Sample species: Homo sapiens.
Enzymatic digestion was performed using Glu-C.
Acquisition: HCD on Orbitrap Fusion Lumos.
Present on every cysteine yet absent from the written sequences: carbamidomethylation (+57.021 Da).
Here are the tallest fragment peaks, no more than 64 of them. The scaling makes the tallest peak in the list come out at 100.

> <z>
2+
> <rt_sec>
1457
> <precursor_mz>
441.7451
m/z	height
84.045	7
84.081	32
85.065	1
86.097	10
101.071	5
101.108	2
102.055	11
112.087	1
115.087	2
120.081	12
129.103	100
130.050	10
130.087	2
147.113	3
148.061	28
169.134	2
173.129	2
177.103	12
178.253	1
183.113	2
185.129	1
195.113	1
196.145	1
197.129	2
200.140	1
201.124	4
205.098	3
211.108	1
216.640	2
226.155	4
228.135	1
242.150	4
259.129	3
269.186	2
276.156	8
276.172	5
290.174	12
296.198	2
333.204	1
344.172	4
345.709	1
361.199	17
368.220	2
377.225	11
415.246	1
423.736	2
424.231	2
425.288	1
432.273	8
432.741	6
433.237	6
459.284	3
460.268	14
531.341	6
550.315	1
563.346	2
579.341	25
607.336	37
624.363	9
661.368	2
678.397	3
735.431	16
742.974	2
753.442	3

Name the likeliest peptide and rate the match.
GFRVFKE
Confidence: very strong

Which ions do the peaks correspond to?
607.336 [b5+]; 84.081 [K-NH3 immonium]; 148.061 [y1+]; 579.341 [a5+]; 361.199 [b3+]; 735.431 [b6+]; 460.268 [b4+]; 120.081 [F immonium]; 177.103 [a2+]; 102.055 [E immonium]; 130.050 [y1-H2O+]; 432.273 [a4+]; 276.156 [y2+]; 84.045 [E-H2O immonium]; 432.741 [p-H2O++]; 433.237 [p-NH3++]; 531.341 [internal-RVFK]; 344.172 [b3-NH3+]; 259.129 [y2-NH3+]; 205.098 [b2+]; 678.397 [y5+]; 661.368 [y5-NH3+]; 101.108 [K immonium]; 368.220 [b6++]; 333.204 [a3+]; 550.315 [internal-FRVF]; 112.087 [R-NH3 immonium]